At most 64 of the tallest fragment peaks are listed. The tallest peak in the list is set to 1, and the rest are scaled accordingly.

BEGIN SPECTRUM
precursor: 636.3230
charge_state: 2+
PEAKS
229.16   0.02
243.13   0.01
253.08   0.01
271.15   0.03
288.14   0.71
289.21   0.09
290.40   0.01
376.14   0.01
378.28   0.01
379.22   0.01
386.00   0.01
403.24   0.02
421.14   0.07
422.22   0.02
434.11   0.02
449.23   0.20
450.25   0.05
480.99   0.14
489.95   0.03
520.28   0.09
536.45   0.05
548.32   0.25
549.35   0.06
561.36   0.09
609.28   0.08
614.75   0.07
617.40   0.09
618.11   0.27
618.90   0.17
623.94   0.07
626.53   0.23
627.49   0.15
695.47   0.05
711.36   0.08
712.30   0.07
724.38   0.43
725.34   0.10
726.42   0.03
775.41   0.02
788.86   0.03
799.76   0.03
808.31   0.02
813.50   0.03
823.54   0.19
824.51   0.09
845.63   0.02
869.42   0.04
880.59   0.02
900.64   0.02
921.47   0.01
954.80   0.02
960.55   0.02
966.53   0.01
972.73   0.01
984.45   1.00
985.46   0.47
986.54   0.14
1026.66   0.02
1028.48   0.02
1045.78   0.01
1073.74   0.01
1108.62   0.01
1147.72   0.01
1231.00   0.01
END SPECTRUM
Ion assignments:
m/z 288.14: y2
m/z 403.24: y3
m/z 561.36: y5
m/z 724.38: y6
m/z 823.54: y7
m/z 480.99: y8^2
m/z 449.23: b4
m/z 548.32: b5
m/z 711.36: b6
m/z 869.42: b8
m/z 984.45: b9
m/z 271.15: y2-NH3
m/z 421.14: a4
m/z 520.28: a5
m/z 450.25: b4+i
m/z 549.35: b5+i
m/z 725.34: y6+i
m/z 824.51: y7+i
m/z 985.46: b9+i
Proposed peptide: (pyro)-QSIHVYSADIR
Posterior probability: 99%
Modified residues: cyclisation to pyroglutamate on the N-terminus; Error: +0.7 ppm; Backbone bonds with an ion: 6 of 10; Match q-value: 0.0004; Order taken from the database: Q1-I3, S7-A8, I10-R11

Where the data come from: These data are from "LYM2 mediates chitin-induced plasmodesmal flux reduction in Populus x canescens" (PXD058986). The sample was sourced from Populus tremula x Populus alba. The study asks whether poplar LYM2 paralogs and PcLYM2-2 splice variants are made as proteins and bind chitin. Leaf protein extracts of soil-grown grey poplar were enriched on chitin magnetic beads, and the pull-downs were separated by SDS-PAGE, digested in-gel and analysed by LC-MS/MS; there is no control group. Sample details: strain: INRA 717-1B4; material: leaf; extract: chitin bead affinity pull-down, SDS-PAGE gel slice in-gel tryptic digest. Digestion protease: trypsin. The instrument was LTQ Orbitrap Velos. Low-resolution MS/MS; allow 0.5 m/z on fragment masses.